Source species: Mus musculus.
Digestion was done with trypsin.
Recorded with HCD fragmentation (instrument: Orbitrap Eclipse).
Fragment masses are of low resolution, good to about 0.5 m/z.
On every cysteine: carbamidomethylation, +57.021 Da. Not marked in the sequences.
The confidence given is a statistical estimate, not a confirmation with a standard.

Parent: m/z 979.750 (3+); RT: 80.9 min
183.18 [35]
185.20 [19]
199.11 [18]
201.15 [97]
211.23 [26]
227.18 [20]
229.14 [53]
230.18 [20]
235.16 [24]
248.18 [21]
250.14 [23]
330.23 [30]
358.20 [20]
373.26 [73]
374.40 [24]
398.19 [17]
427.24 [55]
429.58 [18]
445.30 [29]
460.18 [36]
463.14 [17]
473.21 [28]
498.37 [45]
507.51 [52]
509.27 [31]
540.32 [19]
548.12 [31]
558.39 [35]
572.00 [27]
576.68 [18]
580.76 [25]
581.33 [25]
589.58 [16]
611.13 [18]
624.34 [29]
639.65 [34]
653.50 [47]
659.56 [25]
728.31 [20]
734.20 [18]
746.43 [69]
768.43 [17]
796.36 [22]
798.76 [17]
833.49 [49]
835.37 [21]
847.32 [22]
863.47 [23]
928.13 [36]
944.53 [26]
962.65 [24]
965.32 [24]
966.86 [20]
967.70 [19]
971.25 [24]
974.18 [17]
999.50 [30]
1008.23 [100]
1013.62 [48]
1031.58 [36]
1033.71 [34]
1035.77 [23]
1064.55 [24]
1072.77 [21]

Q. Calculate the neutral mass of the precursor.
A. 2936.228 Da, which is the difference m/z − 1.00728 multiplied by 3.

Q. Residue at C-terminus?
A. Lysine, symbol K.

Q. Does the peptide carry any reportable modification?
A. Negative.

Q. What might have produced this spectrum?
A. EVFSLAEFCEEEEEERQGDDNFTK
Certainty: 99%

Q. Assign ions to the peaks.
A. 201.15 = a2, 211.23 = b2-H2O, 229.14 = b2, 248.18 = y2, 358.20 = b3-H2O, 445.30 = b4-H2O, 463.14 = b4, 509.27 = y4, 624.34 = y5, 734.20 = y12^2, 796.36 = y7, 798.76 = y13^2, 863.47 = y14^2, 928.13 = y15^2, 1008.23 = y16^2

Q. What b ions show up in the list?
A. b2 and b4.